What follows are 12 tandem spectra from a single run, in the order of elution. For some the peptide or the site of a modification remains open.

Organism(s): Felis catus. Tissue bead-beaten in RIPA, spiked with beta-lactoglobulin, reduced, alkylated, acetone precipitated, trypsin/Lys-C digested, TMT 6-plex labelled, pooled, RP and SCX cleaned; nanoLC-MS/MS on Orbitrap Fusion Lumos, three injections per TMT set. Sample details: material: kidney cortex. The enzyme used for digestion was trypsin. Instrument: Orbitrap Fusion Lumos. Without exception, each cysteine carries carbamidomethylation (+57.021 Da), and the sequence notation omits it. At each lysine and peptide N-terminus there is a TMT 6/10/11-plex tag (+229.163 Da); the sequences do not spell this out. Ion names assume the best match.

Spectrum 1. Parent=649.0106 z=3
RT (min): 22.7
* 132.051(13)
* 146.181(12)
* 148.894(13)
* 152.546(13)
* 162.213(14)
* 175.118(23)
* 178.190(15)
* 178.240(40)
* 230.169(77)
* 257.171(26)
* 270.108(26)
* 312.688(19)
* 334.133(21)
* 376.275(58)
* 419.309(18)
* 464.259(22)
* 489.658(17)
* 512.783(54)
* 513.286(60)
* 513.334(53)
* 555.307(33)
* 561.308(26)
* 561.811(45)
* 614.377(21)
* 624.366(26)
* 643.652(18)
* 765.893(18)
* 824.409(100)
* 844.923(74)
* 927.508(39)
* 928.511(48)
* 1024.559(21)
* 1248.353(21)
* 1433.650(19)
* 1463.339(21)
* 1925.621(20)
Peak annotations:
  230.169 tag ion
  257.171 y2++
  270.108 internal PGD
  376.275 y1+
  464.259 y6++
  512.783 y7++
  513.286 y7++ isotope
  513.334 y2+
  555.307 b5+
  561.308 y8++
  614.377 y3+
  824.409 b8+
  927.508 y6+
  1024.559 y7+
Call: GGGPGPGDPPPSETHK (confidence 90%)
Chemical formula: C79[13C]8H135N21[15N]2O27 | Bonds covered: 7 of 15 | From protein: RAS related (RRAS, A0ABI7ZNF5) | Residues the ladder does not order: G1-G5, P6-D8, P11-E13

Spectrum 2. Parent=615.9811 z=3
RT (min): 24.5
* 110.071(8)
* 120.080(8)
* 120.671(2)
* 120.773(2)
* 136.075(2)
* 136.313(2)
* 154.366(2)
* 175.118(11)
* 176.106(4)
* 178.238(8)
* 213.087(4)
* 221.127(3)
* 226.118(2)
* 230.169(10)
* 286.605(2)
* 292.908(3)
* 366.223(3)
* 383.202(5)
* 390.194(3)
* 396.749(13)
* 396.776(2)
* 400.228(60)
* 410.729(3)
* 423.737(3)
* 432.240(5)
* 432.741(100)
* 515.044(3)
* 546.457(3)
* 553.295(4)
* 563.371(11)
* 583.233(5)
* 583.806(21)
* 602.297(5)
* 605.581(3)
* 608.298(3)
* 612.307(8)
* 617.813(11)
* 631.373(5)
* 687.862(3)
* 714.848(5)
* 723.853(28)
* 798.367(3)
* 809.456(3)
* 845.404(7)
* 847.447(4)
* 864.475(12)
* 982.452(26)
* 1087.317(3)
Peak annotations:
  136.075 Y immonium
  175.118 y1+
  213.087 internal DP
  226.118 internal PQ
  230.169 tag ion
  366.223 b4-H2O++
  383.202 y3-NH3+
  400.228 y3+
  423.737 b5-H2O++
  432.741 b5++
  553.295 b8++
  583.233 internal PSGEPD
  612.307 y5+
  617.813 b9++
  631.373 b3-NH3+
  714.848 b11-H2O++
  723.853 b11++
  798.367 y7+
  847.447 b5-NH3+
  864.475 b5+
  982.452 y9+
Call: RYVTDPSGEPDPQR (confidence 90%)
Chemical formula: C76[13C]4H125N22[15N]O27 | Bonds covered: 6 of 13 | From protein: NADH dehydrogenase [ubiquinone] 1 beta subcomplex subunit 7 (NDUFB7, A0ABI8AS26) | Residues the ladder does not order: R1-D5, P6-S7, P10-D11, P12-Q13

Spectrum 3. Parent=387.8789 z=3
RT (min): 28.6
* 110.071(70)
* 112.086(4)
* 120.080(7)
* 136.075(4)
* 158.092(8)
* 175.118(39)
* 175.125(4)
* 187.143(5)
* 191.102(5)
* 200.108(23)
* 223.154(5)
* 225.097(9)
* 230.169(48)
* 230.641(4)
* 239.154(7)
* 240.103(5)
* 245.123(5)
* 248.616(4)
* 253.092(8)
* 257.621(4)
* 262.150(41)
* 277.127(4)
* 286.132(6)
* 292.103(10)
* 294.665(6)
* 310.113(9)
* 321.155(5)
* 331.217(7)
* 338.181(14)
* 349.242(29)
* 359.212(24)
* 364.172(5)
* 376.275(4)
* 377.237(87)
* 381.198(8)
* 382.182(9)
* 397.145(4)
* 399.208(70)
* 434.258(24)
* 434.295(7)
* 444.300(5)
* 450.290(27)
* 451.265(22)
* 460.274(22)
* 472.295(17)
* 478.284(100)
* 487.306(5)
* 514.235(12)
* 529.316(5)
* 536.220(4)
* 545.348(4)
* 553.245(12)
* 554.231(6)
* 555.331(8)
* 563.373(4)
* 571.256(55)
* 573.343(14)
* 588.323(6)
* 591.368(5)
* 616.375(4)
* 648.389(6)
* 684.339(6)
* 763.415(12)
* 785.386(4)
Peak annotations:
  110.071 H immonium
  112.086 R-NH3 immonium
  120.080 F immonium
  158.092 y1-NH3+
  175.118 y1+
  191.102 y3-H2O++
  200.108 y3++
  225.097 internal HS
  230.169 tag ion
  245.123 y2-NH3+
  248.616 y4-H2O++
  253.092 internal DH
  257.621 y4++
  262.150 y2+
  277.127 y5-H2O++
  286.132 y5++
  310.113 internal GDH
  349.242 a1+
  377.237 b1+
  381.198 y3-H2O+
  382.182 y3-NH3+
  397.145 internal GDHS
  399.208 y3+
  450.290 a2+
  460.274 b2-H2O+
  478.284 b2+
  514.235 y4+
  553.245 y5-H2O+
  554.231 y5-NH3+
  563.373 a3+
  571.256 y5+
  591.368 b3+
  648.389 b4+
  684.339 y6+
  763.415 b5+
  785.386 y7+
Call: FTIGDHSR (confidence 99%)
Chemical formula: C48[13C]4H81N14[15N]O15 | Bonds covered: 7 of 7 | From protein: WD repeat domain 1 (WDR1, A0ABI7ZXA9) | Residues the ladder does not order: none

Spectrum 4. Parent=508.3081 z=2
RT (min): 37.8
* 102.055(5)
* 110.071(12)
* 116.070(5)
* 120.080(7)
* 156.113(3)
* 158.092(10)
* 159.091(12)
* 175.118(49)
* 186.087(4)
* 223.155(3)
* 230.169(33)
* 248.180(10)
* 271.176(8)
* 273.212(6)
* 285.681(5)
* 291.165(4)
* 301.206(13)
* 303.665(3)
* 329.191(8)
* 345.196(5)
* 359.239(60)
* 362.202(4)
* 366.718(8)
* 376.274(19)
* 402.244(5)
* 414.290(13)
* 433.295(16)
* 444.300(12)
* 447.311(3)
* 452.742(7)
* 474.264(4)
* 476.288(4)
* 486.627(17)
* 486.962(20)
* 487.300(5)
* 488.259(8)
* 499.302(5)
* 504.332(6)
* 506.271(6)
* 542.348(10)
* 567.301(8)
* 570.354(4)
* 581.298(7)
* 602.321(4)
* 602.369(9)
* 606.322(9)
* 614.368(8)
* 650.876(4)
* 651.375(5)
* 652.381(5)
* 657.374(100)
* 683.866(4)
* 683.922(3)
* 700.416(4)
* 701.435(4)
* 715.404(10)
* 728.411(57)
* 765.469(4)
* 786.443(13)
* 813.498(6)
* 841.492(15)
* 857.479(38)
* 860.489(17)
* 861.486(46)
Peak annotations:
  158.092 y1-NH3+
  175.118 y1+
  230.169 tag ion
  271.176 y2-NH3+
  273.212 a1+
  301.206 b1+
  359.239 y3+
  414.290 b2+
  474.264 y4+
  499.302 precursor-H2O++
  542.348 b3+
  602.321 y5+
  657.374 b4+
  700.416 a5+
  715.404 y6+
  728.411 b5+
  813.498 a6+
  841.492 b6+
Call: ALQDAIR (confidence 99%)
Chemical formula: C41[13C]4H79N12[15N]O13 | Bonds covered: 6 of 6 | From protein: FAD dependent oxidoreductase domain-containing protein (PIPOX, A0ABI8ALK1) | Residues the ladder does not order: none

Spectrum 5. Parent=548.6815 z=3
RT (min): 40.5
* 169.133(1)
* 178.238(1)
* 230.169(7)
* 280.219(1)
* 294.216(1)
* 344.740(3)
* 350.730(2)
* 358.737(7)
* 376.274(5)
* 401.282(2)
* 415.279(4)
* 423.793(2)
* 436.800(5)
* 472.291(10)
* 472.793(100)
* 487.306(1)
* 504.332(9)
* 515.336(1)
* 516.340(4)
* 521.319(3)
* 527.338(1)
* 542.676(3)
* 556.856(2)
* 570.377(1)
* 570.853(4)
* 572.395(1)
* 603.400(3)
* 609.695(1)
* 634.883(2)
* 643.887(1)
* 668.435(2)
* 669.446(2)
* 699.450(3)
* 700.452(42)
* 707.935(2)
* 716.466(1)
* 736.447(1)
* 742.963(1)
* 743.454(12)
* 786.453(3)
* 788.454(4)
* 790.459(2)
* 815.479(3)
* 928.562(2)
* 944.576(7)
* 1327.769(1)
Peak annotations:
  230.169 tag ion
  294.216 b1++
  350.730 y5++
  376.274 y1+
  472.793 b4++
  487.306 y3-NH3+
  504.332 y3+
  521.319 b5++
  542.676 precursor-H2O+++
  570.853 b6++
  603.400 y4+
  634.883 b8++
  700.452 y5+
  944.576 b4+
Call: KDLEPVGAK (confidence 75%); or something unlisted (confidence 25%)

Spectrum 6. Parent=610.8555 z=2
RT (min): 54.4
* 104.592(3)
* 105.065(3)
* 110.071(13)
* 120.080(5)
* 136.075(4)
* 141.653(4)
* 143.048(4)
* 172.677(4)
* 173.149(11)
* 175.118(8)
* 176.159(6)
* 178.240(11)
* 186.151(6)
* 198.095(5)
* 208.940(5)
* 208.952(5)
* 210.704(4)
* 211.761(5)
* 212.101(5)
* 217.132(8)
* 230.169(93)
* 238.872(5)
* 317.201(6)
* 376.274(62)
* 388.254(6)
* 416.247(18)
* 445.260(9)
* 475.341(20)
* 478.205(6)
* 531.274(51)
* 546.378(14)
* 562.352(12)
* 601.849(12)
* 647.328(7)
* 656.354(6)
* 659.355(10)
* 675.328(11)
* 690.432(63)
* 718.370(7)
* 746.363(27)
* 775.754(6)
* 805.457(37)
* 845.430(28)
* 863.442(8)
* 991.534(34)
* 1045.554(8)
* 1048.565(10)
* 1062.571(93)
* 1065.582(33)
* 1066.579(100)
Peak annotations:
  230.169 tag ion
  376.274 y1+
  388.254 a1+
  416.247 b1+
  475.341 y2+
  531.274 b2+
  546.378 y3+
  601.849 precursor-H2O++
  647.328 a4+
  675.328 b4+
  690.432 y5+
  718.370 a5+
  746.363 b5+
  805.457 y6+
  845.430 b6+
Call: WDGSAVK (confidence 99%)
Chemical formula: C50[13C]8H91N11[15N]2O15 | Bonds covered: 5 of 6 | From protein: Signal peptidase complex subunit 2 (SPCS2, A0ABI7Z4Q2) | Residues the ladder does not order: G3-S4

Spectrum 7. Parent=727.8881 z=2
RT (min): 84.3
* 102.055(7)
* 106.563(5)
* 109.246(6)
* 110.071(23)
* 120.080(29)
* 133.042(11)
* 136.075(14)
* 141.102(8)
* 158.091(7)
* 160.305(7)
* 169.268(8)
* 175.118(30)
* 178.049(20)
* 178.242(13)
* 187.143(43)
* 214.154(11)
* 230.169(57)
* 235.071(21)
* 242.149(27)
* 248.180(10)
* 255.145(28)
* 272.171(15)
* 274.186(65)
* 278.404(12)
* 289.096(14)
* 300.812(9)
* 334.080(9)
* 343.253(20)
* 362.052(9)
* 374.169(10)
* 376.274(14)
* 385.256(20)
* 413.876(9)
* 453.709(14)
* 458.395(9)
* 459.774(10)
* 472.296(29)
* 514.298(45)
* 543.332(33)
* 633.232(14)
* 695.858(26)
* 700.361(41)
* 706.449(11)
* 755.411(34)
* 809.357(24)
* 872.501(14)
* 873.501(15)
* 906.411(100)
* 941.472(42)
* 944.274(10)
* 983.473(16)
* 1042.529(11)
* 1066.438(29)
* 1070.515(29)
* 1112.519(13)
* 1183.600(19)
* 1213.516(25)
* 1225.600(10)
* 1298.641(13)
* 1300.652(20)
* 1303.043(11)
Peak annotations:
  102.055 E immonium
  158.091 y1-NH3+
  175.118 y1+
  230.169 tag ion
  255.145 y2-NH3+
  272.171 y2+
  343.253 b1+
  385.256 y3+
  472.296 b2+
  514.298 y4+
  543.332 b3+
  700.361 y6+
  755.411 b5+
  941.472 b7+
  983.473 y9+
  1042.529 a8+
  1070.515 b8+
  1112.519 y10+
  1183.600 b9+
Call: LEAPDADELPR (confidence 99%)
Chemical formula: C60[13C]4H104N15[15N]O22 | Bonds covered: 8 of 10 | From protein: Aconitate hydratase, mitochondrial (ACO2, A0ABI8ADN6) | Residues the ladder does not order: P4-D5, A6-D7

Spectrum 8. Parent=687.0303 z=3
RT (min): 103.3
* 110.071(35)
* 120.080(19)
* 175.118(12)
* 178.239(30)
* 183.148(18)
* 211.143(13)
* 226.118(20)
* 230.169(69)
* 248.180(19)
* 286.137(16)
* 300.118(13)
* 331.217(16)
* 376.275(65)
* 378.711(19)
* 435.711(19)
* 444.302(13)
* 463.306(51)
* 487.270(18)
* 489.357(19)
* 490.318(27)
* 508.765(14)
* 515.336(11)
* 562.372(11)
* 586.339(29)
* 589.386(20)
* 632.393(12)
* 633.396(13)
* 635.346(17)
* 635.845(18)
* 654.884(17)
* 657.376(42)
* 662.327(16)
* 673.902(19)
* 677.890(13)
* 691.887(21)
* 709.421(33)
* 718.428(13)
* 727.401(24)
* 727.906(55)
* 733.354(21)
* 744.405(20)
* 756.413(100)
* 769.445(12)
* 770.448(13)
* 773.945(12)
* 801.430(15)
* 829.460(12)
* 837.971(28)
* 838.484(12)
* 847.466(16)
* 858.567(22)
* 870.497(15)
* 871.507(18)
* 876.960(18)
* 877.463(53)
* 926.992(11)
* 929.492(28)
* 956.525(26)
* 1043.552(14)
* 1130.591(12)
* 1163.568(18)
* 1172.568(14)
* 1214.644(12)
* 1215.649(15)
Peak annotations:
  175.118 y1+
  230.169 tag ion
  331.217 a1+
  378.711 y7++
  487.270 b2+
  586.339 b3+
  657.376 b4+
  744.405 b5+
  756.413 y7+
  801.430 b6+
  929.492 b7+
  956.525 y9+
  1043.552 y10+
  1130.591 y11+
  1172.568 b10-H2O+
Call: EQVASGQSSSLPWAVAGR (confidence 99%)
Chemical formula: C86[13C]4H144N25[15N]O29 | Bonds covered: 10 of 17 | From protein: Saccharopine dehydrogenase-like oxidoreductase (SCCPDH, A0ABI7WRZ7) | Residues the ladder does not order: E1-Q2, S10-L11, P12-G17

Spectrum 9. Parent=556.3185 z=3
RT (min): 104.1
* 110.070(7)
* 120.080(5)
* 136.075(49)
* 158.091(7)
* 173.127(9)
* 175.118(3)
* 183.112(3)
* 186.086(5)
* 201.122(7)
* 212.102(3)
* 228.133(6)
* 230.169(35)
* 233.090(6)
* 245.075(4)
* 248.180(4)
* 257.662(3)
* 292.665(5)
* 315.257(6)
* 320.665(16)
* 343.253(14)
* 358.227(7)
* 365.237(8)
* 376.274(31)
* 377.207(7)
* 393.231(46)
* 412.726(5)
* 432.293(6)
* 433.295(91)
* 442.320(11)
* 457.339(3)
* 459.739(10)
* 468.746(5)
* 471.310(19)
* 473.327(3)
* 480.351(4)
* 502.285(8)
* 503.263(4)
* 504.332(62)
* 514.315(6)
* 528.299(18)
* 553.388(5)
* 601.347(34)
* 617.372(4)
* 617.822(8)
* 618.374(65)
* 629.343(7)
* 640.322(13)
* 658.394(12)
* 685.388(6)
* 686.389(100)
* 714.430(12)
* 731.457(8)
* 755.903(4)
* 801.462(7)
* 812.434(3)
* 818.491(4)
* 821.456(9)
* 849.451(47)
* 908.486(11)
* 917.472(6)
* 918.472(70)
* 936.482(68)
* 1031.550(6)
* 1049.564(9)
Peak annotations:
  136.075 Y immonium
  158.091 internal NA-CO
  173.127 internal SL-CO
  183.112 internal SL-H2O
  186.086 internal NA
  201.122 internal SL
  228.133 internal LN
  230.169 tag ion
  245.075 internal DE
  315.257 a1+
  343.253 b1+
  376.274 y1+
  433.295 y2+
  442.320 b2+
  504.332 y3+
  601.347 y4-NH3+
  618.374 y4+
  658.394 a4+
  686.389 b4+
  714.430 y5-NH3+
  731.457 y5+
  801.462 y6-NH3+
  818.491 y6+
  821.456 a5+
  849.451 b5+
  908.486 a6+
  918.472 b6-H2O+
  936.482 b6+
  1031.550 b7-H2O+
  1049.564 b7+
Call: LVDEYSLNAGK (confidence 99%)
Chemical formula: C69[13C]8H125N15[15N]2O23 | Bonds covered: 9 of 10 | From protein: hexokinase (HK1, A0ABI7Y7U3) | Residues the ladder does not order: D3-E4

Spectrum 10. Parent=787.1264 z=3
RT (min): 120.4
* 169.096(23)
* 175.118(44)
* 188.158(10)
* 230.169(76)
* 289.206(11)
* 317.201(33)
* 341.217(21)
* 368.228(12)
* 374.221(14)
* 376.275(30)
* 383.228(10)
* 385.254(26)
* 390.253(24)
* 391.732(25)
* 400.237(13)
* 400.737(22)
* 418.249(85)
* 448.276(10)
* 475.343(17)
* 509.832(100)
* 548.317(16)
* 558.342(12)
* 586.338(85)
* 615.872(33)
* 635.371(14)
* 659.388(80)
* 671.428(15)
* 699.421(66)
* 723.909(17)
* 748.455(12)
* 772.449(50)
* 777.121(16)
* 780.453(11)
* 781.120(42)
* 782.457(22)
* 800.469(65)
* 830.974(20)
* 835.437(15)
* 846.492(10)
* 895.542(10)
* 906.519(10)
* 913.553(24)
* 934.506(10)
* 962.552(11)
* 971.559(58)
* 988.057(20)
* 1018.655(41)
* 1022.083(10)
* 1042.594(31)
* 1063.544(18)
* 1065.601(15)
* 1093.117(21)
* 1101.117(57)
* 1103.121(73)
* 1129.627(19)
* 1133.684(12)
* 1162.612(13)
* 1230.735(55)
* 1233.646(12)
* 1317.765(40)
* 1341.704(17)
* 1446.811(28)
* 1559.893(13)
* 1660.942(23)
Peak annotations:
  169.096 internal PA
  175.118 y1+
  230.169 tag ion
  289.206 a1+
  317.201 b1+
  368.228 y3-NH3+
  383.228 internal TPAI
  385.254 y3+
  390.253 a2+
  400.237 b2-H2O+
  418.249 b2+
  509.832 y6++
  548.317 y4+
  558.342 y7-H2O++
  586.338 b4+
  615.872 y8++
  659.388 y9++
  671.428 a5+
  699.421 b5+
  723.909 y10++
  780.453 y11++
  781.120 precursor-H2O+++
  782.457 b6-H2O+
  800.469 b6+
  830.974 y12++
  846.492 internal PDIKY
  895.542 b7-H2O+
  906.519 b13++
  913.553 b7+
  962.552 y15-H2O++
  971.559 y15++
  988.057 b14++
  1018.655 y6+
  1022.083 y16++
  1042.594 b8+
  1093.117 b16++
  1129.627 b9+
  1133.684 y7+
  1230.735 y8+
  1317.765 y9+
  1341.704 b11+
  1446.811 y10+
  1559.893 y11+
  1660.942 y12+
Call: STPAITLESPDIKYPLR (confidence 99%)
Chemical formula: C102[13C]8H181N23[15N]2O31 | Bonds covered: 13 of 16 | Residues the ladder does not order: P3-A4, I12-K13, P15-L16

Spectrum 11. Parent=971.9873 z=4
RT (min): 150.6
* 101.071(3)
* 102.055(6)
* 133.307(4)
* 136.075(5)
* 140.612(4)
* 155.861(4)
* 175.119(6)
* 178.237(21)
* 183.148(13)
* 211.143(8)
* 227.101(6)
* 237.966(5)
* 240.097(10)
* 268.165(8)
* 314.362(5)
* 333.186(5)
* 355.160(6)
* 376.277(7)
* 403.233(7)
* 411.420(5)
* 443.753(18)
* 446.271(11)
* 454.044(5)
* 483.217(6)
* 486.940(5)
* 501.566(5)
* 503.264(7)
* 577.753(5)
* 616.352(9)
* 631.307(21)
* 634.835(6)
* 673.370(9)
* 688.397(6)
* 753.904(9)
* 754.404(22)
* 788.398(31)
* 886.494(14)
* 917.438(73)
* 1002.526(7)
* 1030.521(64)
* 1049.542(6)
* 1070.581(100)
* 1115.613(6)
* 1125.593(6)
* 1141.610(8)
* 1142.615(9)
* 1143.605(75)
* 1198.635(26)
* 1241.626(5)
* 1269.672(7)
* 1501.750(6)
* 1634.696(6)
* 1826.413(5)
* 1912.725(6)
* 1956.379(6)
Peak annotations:
  101.071 Q immonium
  102.055 E immonium
  136.075 Y immonium
  175.119 y1+
  183.148 internal LP-CO
  211.143 internal LP
  227.101 internal EP
  268.165 internal PLG
  333.186 y3+
  355.160 internal PEQ
  443.753 y8++
  446.271 y4+
  483.217 internal PEQQ
  503.264 b3+
  616.352 b4+
  631.307 internal PLGYAE
  673.370 b5+
  688.397 y6+
  788.398 b6+
  886.494 y8+
  917.438 b7+
  1002.526 a8+
  1030.521 b8+
  1070.581 y10+
  1115.613 a9+
  1125.593 b9-H2O+
  1141.610 y11+
  1142.615 y11+ isotope
  1143.605 b9+
  1198.635 y12+
  1269.672 y13+
Call: EGSLGDELLPLGYAEPEQQEGSSAGAPSPTLELASR (confidence 90%)
Chemical formula: C164[13C]4H267N42[15N]O62 | Bonds covered: 16 of 35 | From protein: BTB domain-containing protein (KCTD12, A0ABI7WJX0) | Residues the ladder does not order: E1-S3, P10-S23, P27-S28, P29-T30, L31-E32, A34-S35

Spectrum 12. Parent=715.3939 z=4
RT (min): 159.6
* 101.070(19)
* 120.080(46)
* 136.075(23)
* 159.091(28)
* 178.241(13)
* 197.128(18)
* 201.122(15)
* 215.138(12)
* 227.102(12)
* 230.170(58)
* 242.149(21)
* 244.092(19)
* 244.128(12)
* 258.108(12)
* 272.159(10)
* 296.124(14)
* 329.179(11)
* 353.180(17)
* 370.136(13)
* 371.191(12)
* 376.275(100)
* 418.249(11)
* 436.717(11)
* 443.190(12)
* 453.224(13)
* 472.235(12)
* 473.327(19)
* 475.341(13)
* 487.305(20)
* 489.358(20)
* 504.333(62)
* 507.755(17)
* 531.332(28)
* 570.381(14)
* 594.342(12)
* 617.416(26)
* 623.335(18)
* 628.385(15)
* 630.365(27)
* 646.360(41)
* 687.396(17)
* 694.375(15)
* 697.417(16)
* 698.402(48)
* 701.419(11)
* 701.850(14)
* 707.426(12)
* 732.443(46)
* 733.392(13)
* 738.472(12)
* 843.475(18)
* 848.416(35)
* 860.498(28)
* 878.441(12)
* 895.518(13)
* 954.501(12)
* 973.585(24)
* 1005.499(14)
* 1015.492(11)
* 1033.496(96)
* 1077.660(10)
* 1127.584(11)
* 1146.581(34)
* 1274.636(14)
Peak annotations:
  101.070 Q immonium
  197.128 internal TL-H2O
  215.138 internal TL
  230.170 tag ion
  242.149 internal QI
  244.092 internal QD
  258.108 internal QE
  353.180 internal LQE-H2O
  371.191 internal LQE
  376.275 y1+
  418.249 b2+
  504.333 y2+
  531.332 b3+
  617.416 y3+
  646.360 b4+
  732.443 y4+
  733.392 b5+
  843.475 y5-NH3+
  848.416 b6+
  860.498 y5+
  973.585 y6+
  1005.499 a8+
  1015.492 b8-H2O+
  1033.496 b8+
  1146.581 b9+
  1274.636 b10+
Call: STLDSDGQIQQLQEILQDLQK (confidence 99%)
Chemical formula: C117[13C]8H210N30[15N]2O43 | Bonds covered: 14 of 20 | From protein: Retinoic acid induced 14 (RAI14, A0ABI7Y6W0) | Residues the ladder does not order: S1-T2, G7-Q8, Q11-I15